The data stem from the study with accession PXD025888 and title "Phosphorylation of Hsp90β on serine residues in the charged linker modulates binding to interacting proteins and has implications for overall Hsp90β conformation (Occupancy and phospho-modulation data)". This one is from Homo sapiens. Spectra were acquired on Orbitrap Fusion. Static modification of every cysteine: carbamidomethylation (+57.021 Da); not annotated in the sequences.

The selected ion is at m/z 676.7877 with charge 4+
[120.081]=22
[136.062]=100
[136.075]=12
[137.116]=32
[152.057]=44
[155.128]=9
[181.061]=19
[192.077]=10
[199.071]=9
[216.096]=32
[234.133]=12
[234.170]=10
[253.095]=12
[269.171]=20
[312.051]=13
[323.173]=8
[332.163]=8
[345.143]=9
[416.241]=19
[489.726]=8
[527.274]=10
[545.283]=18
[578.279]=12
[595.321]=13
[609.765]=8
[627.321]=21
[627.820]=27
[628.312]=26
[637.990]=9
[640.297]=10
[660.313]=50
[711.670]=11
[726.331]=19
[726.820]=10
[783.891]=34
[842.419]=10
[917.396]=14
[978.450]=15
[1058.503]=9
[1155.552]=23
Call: SQEEPK(+8.01)DTFEHDPSES(+79.97)IDEFNK(+8.01)
Confidence: 70%
Next best: SQEEPK(+8.01)DTFEHDPS(+79.97)ESIDEFNK(+8.01) (confidence 25%)
Localization is not certain.
Precursor neutral mass: 2703.122 Da
Peak assignments, assuming the first:
y1	155.128
y2	269.171
y3	416.241
y4	545.283
y5	660.313
b2	216.096
b3	345.143
y1-18	137.116
y4-18	527.274
y7-98	842.419
y9-98	1058.503
y10-98	1155.552
y10-98^2+	578.279
b2-17	199.071
b16-98^2+	917.396
F immonium	120.081